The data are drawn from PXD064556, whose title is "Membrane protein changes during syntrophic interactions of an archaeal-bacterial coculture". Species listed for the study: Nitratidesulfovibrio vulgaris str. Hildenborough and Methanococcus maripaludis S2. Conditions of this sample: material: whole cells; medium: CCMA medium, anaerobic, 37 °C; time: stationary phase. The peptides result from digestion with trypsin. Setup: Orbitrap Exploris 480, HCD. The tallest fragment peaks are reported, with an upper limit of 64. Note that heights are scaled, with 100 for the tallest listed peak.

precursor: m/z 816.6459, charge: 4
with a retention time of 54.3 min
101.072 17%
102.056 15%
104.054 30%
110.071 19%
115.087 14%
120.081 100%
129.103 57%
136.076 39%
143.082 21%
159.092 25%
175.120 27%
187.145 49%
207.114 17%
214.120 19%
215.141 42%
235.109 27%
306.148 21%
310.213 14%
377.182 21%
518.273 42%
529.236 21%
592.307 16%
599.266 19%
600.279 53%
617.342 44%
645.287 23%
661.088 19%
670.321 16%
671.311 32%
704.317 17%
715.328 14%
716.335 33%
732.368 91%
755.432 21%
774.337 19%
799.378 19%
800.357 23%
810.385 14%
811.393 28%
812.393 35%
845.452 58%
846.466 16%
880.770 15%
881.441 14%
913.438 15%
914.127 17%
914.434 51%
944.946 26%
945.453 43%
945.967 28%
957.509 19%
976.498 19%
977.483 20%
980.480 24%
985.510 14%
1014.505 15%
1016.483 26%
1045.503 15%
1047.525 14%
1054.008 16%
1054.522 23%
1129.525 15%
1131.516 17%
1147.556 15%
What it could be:
* YAAAIYNGFWFAPEREAMQAMIDVSQQR: fairly high
Matched intensity: 44%
Protein match: Argininosuccinate synthase (argG, P61522)
Species: Nitratidesulfovibrio vulgaris
Neutral mass: 3262.554 Da
Order not shown by the fragments: Y1-A2, I5-W10, A12-Q19, S25-Q27
Peak annotations: 101.072 = immonium Q | 102.056 = immonium E | 104.054 = immonium M | 115.087 = int(AA-28) | 120.081 = immonium F | 136.076 = immonium Y | 143.082 = int(AA) | 159.092 = immonium W | 175.120 = y1 | 207.114 = a2 | 214.120 = int(AAA) | 235.109 = b2 | 306.148 = b3 | 377.182 = b4 | 518.273 = y4 | 617.342 = y5 | 732.368 = y6 | 812.393 = p-17(4+) | 845.452 = y7 | 976.498 = y8 | 980.480 = y17(2+) | 1045.503 = y18-17(2+) | 1047.525 = y9 | 1054.008 = y18(2+)